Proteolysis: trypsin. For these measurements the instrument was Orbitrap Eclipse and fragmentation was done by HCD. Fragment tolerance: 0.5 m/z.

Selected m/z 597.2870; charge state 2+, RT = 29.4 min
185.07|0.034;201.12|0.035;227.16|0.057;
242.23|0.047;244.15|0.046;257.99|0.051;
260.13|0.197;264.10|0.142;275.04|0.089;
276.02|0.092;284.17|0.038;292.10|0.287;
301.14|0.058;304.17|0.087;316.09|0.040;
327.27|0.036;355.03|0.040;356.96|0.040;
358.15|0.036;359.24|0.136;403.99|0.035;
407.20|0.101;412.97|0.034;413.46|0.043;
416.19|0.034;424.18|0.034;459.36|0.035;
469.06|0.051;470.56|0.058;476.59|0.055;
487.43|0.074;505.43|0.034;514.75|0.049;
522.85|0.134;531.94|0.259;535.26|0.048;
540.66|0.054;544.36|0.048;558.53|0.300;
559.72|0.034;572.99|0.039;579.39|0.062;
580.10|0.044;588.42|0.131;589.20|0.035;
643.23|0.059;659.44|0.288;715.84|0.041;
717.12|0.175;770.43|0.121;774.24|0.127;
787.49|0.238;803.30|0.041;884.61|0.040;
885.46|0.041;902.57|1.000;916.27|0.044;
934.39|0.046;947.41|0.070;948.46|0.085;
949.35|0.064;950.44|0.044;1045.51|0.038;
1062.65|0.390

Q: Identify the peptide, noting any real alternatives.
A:
1. MC(cam)DQTAQVLK, probability 99%

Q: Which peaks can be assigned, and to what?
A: 242.23 y2-H2O; 260.13 y2; 264.10 a2; 292.10 b2; 359.24 y3; 407.20 b3; 487.43 y4; 522.85 y9-H2O²⁺; 531.94 y9²⁺; 535.26 b4; 558.53 y5; 559.72 y5+i; 588.42 precursor-H2O²⁺; 659.44 y6; 770.43 y7-NH3; 787.49 y7; 884.61 y8-H2O; 885.46 y8-NH3; 902.57 y8; 934.39 b8; 1045.51 y9-NH3; 1062.65 y9

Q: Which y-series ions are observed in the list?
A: y2, y3, y4, y5, y6, y7, y8 and y9.

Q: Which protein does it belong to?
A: E3 ubiquitin-protein ligase RNF213 (Rnf213, E9Q555), residues 4999 to 5008 (not unique: other genes encoding it, 1).